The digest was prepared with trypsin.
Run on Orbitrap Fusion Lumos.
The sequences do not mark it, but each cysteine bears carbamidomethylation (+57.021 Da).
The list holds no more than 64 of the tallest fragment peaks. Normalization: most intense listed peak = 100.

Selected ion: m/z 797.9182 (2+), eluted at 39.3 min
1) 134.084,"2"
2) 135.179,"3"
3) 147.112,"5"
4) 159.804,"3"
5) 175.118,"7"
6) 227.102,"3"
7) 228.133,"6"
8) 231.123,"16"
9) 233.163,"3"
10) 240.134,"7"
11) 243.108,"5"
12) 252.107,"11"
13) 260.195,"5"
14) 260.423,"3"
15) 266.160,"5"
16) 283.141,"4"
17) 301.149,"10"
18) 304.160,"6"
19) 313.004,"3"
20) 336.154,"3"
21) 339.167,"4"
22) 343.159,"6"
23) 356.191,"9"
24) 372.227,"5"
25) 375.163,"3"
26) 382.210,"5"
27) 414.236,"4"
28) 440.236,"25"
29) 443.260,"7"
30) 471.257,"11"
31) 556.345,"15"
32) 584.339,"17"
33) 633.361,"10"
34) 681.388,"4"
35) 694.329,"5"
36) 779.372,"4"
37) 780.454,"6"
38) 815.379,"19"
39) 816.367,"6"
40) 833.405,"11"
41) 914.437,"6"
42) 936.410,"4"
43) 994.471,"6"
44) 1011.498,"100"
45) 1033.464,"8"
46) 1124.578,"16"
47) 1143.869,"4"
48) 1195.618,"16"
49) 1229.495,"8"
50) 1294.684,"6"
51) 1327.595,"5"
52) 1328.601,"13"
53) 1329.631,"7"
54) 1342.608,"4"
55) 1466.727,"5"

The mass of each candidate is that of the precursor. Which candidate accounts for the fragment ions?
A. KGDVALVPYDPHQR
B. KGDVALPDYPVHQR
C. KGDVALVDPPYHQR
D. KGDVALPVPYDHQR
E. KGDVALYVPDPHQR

D = KGDVALPVPYDHQR. b and y ions that find a matching peak: 12 for A, 12 for B, 10 for C, 14 for D and 10 for E.

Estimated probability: 99%
Explained peaks: 175.118 y1, 283.141 b3-H2O, 301.149 b3, 343.159 int GDVA, 382.210 b4-H2O, 440.236 y3, 443.260 a5, 471.257 b5, 556.345 a6, 584.339 b6, 681.388 b7, 780.454 b8, 815.379 y6, 914.437 y7, 994.471 y8-NH3, 1011.498 y8, 1124.578 y9, 1195.618 y10, 1294.684 y11, 1466.727 y13